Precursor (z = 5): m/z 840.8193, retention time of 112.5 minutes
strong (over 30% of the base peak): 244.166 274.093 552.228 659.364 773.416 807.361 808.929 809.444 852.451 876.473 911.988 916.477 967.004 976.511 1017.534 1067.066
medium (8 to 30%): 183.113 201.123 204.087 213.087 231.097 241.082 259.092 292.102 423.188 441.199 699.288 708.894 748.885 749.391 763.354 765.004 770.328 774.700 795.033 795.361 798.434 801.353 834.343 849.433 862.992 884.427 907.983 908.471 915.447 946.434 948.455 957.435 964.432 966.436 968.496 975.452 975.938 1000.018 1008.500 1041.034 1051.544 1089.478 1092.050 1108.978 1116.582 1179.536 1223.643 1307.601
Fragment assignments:
y12 2+ 659.364
y13 2+ +V 708.894
y14 2+ +E 773.416
y15 2+ +A 808.929
y16 2+ +S 852.451
y17 2+ +Q 916.477
y18 2+ +T 967.004
y19 2+ +T 1017.534
y20 2+ +V 1067.066
y21 2+ +V 1116.582
b2 +EE 259.092
b7 964.432
b9 +SQ 1179.536
b10 +Q 1307.601
y17-NH3 2+ 907.983
b2-H2O 241.082
b7-H2O 946.434
b16-H2O 2+ 975.452
b16-NH3 2+ 975.938
a2 231.097
internal TV-H2O 183.113
internal TV 201.123
Suggested sequence: EELDKYWSQQIEESTTVVTTQSAEVGAAETTLTELRR as its M+1 isotope, high
Theoretical neutral mass: 4198.0554 Da | Explained intensity: 42% | Backbone bonds with an ion: 14 of 36 | Protein match: Keratin, type I cytoskeletal 18 (KRT18, P05783) | Taxon: Homo sapiens | Observed mass: 4199.060 Da (M+1 peak)

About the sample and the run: Sample from Homo sapiens. Baseline phosphoproteomics of a panel of eight colorectal cancer cell lines representing three CRC transcriptional subtypes. Label-free single-shot LC-MS/MS after HAMMOC phosphopeptide enrichment is used to compare cell lines. Experimental condition: material: colorectal cancer cell line; extract: HAMMOC phosphopeptide enrichment (TiO2); strain: HCT116. Enzymatic digestion was performed using trypsin. Fragmented using HCD.